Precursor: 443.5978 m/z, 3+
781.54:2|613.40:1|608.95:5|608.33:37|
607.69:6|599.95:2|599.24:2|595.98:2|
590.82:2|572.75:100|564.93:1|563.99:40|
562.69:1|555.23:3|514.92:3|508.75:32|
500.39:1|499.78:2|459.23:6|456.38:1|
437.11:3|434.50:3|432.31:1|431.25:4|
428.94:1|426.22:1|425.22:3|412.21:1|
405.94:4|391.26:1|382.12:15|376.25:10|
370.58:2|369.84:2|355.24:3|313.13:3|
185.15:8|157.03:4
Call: IAQVK[+8.0142]PNNTGIR[+10.0083] (0.99)
Modified residues: a heavy SILAC label on K5 and a heavy SILAC label on R12 | Monoisotopic mass: 1327.7691 Da | Intensity explained: 81% | Precursor neutral mass: 1327.772 Da
Marked peaks:
781.54:2 "unknown"|613.40:1 "unknown"|608.95:5 "unknown"|608.33:37 "y11(2+)"|
607.69:6 "unknown"|599.95:2 "unknown"|599.24:2 "unknown"|595.98:2 "unknown"|
590.82:2 "unknown"|572.75:100 "y10(2+) or b11(2+)"|564.93:1 "unknown"|563.99:40 "b11-H2O(2+) or y10-H2O(2+)"|
562.69:1 "unknown"|555.23:3 "unknown"|514.92:3 "unknown"|508.75:32 "y9(2+)"|
500.39:1 "unknown"|499.78:2 "unknown"|459.23:6 "y8(2+)"|456.38:1 "unknown"|
437.11:3 "unknown"|434.50:3 "unknown"|432.31:1 "unknown"|431.25:4 "unknown"|
428.94:1 "unknown"|426.22:1 "unknown"|425.22:3 "unknown"|412.21:1 "unknown"|
405.94:4 "y11(3+)"|391.26:1 "unknown"|382.12:15 "y7-H2O(2+) or y10(3+)"|376.25:10 "y10-H2O(3+)"|
370.58:2 "unknown"|369.84:2 "unknown"|355.24:3 "y3"|313.13:3 "b3"|
185.15:8 "y1 or b2"|157.03:4 "unknown"

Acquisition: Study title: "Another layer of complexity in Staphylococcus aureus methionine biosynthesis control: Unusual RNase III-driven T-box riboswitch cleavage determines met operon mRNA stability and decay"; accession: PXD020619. Sample: Staphylococcus aureus subsp. aureus str. Newman. Glass-bead lysis, TCEP reduction, iodoacetamide alkylation, tryptic in-solution digest, C18 ZipTip desalting; nanoLC (20 cm C18, 180 min acetonitrile gradient) on Orbitrap Elite/Velos Pro, full scan at 60,000 resolution, top-20 CID MS/MS in ion trap. Cleavage enzyme: trypsin. For these spectra the fragmentation method was CID. The fragment scans are low resolution (about ±0.5 m/z).